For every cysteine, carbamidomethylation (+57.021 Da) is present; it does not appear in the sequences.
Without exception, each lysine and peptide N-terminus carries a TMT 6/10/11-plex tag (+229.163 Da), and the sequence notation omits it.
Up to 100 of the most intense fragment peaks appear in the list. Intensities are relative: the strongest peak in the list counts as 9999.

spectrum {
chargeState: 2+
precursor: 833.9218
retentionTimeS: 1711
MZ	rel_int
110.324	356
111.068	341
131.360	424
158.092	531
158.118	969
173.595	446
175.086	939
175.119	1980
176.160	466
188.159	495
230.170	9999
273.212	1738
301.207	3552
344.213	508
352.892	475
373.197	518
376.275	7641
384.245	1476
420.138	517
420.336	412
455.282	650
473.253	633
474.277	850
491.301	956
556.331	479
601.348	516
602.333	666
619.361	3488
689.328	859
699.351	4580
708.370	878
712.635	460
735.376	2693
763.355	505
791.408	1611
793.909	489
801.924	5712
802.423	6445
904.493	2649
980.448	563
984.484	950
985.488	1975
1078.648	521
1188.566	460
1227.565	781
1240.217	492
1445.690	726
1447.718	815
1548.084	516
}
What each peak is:
ion	m/z
y1 +K	376.275
y2 +D	491.301
y3 +Q	619.361
y5 +GD	791.408
y6 +L	904.493
b1 +A	301.207
b5	763.355
y2-17	474.277
y3-18	601.348
y3-17	602.333
b2-64	384.245
b3-64	455.282
b5-64	699.351
b8-64	984.484
b10-64	1227.565
a1	273.212
precursor-64(2+)	801.924
cleaved tag	230.170
precursor-64(2+) iso1	802.423
Putative IDs:
#1 AM(ox)AEDLGDQDK [high, 99%]
Molecular formula: C63[13C]8H117N15[15N]2O26S; Theoretical neutral mass: 1665.8285 Da; Precursor mass error: +0.3 ppm; Protein match: RNA polymerase-associated protein RTF1 homolog (Rtf1, A2AQ19); Location: 526-536; Organism: Mus musculus; Neutral mass: 1665.829 Da; Order taken from the database: M2-D5, G7-D8

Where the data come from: Organism: Mus musculus. The sample: strain: C57BL/6 background; material: tibialis anterior muscle; health: mixed: healthy and Duchenne muscular dystrophy models; multiplexed genotypes: wild type, mdx, mdx52 (3 mice each); fraction: IEF fraction 08. The digestion used trypsin. Mass spectrometer Q Exactive, fragmentation HCD.